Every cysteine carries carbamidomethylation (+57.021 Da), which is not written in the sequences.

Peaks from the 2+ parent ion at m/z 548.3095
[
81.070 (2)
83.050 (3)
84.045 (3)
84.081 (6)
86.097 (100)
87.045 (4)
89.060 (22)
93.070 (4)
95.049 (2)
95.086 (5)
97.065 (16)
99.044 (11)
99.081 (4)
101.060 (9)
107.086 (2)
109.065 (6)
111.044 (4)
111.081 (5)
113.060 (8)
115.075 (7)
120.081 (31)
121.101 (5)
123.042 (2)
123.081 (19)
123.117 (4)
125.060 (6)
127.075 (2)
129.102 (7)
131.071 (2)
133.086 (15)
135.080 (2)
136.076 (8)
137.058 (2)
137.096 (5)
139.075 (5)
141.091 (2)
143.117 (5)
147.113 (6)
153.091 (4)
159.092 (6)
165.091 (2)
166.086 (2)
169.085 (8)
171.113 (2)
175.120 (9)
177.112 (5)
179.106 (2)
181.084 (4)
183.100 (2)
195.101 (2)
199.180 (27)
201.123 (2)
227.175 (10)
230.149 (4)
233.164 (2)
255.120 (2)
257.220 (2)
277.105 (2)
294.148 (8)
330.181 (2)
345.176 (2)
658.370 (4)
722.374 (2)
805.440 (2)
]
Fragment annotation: 84.081 (Imm-K-NH3); 86.097 (Imm-L/I); 120.081 (Imm-F); 129.102 (y1-H2O); 147.113 (y1); 199.180 (a2); 227.175 (b2); 230.149 (y2-CH4SO); 294.148 (y2); 345.176 (y3-CH4SO); 722.374 (y6)
Call: LLFSLLDM(+15.99)K
Certainty: 0.95
Modified residues: oxidation on M8
Matched intensity: 43%
Backbone bonds with an ion: 4 of 8
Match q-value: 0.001
Order taken from the database: S4-D7

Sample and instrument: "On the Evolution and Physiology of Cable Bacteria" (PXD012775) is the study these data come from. Sample: Candidatus Electronema. Experimental condition: material: freshwater sediment enrichment lysate. For digestion, trypsin was used. Instrument used: Q Exactive. Charge deconvolution was applied to those fragments whose charge was readable.